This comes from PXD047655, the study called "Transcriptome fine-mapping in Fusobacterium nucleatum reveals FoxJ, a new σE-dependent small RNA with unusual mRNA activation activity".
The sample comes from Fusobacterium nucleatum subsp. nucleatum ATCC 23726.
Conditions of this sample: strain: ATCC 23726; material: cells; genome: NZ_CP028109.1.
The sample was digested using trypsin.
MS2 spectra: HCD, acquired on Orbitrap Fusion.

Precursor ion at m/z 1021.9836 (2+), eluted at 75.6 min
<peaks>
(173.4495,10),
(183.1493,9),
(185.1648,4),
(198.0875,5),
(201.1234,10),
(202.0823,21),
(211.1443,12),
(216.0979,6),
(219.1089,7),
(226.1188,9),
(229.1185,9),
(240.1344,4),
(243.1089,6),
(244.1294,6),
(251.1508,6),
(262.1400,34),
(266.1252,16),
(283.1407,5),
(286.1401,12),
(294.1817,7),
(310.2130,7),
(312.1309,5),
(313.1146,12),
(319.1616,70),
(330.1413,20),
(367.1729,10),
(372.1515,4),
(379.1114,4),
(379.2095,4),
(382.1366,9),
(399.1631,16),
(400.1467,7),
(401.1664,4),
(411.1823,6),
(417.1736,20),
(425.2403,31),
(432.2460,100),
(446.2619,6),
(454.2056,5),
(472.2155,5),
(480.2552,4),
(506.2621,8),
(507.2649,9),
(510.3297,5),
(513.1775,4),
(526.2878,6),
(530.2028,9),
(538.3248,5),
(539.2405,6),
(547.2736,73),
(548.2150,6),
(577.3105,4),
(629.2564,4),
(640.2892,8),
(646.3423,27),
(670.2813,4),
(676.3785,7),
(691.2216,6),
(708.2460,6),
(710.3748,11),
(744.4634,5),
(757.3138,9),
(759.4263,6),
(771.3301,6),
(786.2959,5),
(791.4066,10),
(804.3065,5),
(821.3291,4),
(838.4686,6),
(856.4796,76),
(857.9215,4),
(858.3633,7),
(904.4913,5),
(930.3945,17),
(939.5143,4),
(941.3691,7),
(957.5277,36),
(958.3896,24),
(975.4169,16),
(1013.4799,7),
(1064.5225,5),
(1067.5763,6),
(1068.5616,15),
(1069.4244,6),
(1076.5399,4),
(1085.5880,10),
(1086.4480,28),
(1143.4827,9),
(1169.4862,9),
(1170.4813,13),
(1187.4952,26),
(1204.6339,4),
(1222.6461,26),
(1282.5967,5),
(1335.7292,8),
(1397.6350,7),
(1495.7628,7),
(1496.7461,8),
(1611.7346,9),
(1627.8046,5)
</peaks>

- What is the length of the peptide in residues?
  18 residues in total.

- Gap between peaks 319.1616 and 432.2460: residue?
  With a residue mass of 113.0841, leucine or isoleucine (L/I) matches the gap of 113.0844.

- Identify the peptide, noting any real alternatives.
  1. SNQSMC(cam)LHQTPLVDLGDK 0.99

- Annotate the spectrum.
  262.1400 = y2 +DK | 319.1616 = y3 +G | 432.2460 = y4 +L | 547.2736 = y5 +D | 646.3423 = y6 +V | 759.4263 = y7 +L | 856.4796 = y8 +P | 957.5277 = y9 +T | 1085.5880 = y10 +Q | 1222.6461 = y11 +H | 1335.7292 = y12 +L | 1495.7628 = y13 +C(cam) | 202.0823 = b2 +SN | 330.1413 = b3 +Q | 417.1736 = b4 +S | 548.2150 = b5 +M | 708.2460 = b6 +C(cam) | 821.3291 = b7 +L | 958.3896 = b8 +H | 1086.4480 = b9 +Q | 1187.4952 = b10 +T | 1397.6350 = b12 +PL | 1611.7346 = b14 +VD | 244.1294 = y2-H2O | 838.4686 = y8-H2O | 939.5143 = y9-H2O | 1067.5763 = y10-H2O | 1068.5616 = y10-NH3 | 1204.6339 = y11-H2O | 312.1309 = b3-H2O | 313.1146 = b3-NH3 | 399.1631 = b4-H2O | 400.1467 = b4-NH3 | 530.2028 = b5-H2O | 691.2216 = b6-NH3 | 804.3065 = b7-NH3 | 941.3691 = b8-NH3 | 1069.4244 = b9-NH3 | 1169.4862 = b10-H2O | 930.3945 = a8 | 1013.4799 = precursor-NH3++ | 183.1493 = internal PL-CO | 198.0875 = internal QS-H2O | 201.1234 = internal DL-CO | 211.1443 = internal PL | 216.0979 = internal QS | 229.1185 = internal DL | 243.1089 = internal NQ | 251.1508 = internal LH | 266.1252 = internal HQ | 286.1401 = internal DLG | 310.2130 = internal PLV | 367.1729 = internal HQT | 379.1114 = internal SMC(cam) | 379.2095 = internal LHQ | 401.1664 = internal DLGD | 411.1823 = internal C(cam)LH | 425.2403 = internal PLVD | 480.2552 = internal LHQT | 538.3248 = internal PLVDL | 539.2405 = internal C(cam)LHQ

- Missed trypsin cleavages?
  No missed sites.

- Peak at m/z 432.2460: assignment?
  The peak at m/z 432.2460 is the ion y4, which here means the last 4 residues (LGDK), charge 1+.

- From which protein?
  DNA-directed RNA polymerase subunit beta (rpoB, Q8RHI6), residues 710 to 727.

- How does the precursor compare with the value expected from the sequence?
  The computed m/z is 1021.9853; the error is therefore -1.7 ppm.